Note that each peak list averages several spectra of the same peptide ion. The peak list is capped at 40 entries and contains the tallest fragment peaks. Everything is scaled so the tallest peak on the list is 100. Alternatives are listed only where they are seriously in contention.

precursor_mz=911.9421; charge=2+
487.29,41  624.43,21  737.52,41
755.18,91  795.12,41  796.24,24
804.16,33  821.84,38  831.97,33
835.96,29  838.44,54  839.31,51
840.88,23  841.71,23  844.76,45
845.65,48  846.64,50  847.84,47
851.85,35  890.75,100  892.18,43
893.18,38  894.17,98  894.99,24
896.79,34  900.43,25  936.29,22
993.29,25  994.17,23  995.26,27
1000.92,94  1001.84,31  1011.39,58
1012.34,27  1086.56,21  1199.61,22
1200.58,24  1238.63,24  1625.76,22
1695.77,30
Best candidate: (+28.03)-VAPTQVLM(+15.99)TPSS(+79.97)PQSR
Confidence in the match: 0.80
Other candidates: (+28.03)-VAPTQVLM(+15.99)T(+79.97)PSSPQSR (0.05); something unlisted (0.15)
Source protein: AT-hook motif nuclear-localized protein 10 (AHL10, O22812) | Position in protein: 303-318 | Protein's organism: Arabidopsis thaliana
Peaks accounted for under the best match:
838.44,y7
737.52,b7
487.29,y4
1695.77,y15
1200.58,y11-H3PO4
1238.63,b12-H3PO4
1199.61,y10
1086.56,y9
624.43,b6

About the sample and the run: The sample derives from Arabidopsis thaliana. Precursors were fragmented using CID. Expect fragment mass errors of up to 0.5 m/z.